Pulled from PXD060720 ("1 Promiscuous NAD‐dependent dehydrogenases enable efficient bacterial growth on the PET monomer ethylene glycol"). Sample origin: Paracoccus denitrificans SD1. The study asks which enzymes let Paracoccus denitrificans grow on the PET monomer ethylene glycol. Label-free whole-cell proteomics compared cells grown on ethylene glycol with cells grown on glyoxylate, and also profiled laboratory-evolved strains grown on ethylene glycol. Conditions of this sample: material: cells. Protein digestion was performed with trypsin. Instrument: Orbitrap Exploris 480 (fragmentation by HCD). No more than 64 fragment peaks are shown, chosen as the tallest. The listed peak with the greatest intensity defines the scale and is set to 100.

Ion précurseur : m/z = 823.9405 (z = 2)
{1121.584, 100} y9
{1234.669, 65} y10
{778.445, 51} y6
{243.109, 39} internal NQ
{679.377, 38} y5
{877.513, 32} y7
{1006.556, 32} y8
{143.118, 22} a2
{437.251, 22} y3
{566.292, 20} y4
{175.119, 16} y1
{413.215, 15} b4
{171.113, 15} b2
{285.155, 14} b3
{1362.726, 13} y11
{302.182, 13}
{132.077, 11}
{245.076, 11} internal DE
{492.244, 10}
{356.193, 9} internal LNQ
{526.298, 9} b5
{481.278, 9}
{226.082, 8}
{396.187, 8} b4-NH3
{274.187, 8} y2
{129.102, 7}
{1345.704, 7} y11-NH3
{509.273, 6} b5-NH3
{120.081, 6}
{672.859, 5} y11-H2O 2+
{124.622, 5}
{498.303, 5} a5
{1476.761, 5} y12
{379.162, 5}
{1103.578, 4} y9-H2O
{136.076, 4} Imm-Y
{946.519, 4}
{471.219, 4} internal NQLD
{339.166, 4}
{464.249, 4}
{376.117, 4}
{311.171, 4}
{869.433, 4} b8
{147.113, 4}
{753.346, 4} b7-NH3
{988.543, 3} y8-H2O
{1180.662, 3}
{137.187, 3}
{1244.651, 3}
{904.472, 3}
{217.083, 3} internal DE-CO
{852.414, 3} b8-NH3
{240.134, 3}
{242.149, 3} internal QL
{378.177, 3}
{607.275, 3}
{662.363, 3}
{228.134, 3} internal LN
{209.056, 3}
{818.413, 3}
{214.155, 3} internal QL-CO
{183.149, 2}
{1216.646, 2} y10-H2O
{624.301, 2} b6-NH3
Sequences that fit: {"GLNQLDEVVLEYVR": "99%"}
PTMs: none
Molecular formula: C73H119N19O24
Calculated monoisotopic mass: 1645.8675 Da
Precursor error: -0.7 ppm
Intensity explained: 83%
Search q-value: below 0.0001
Protein match: L-erythro-3-methylmalyl-CoA dehydratase (Pden_0566, A1AZI4)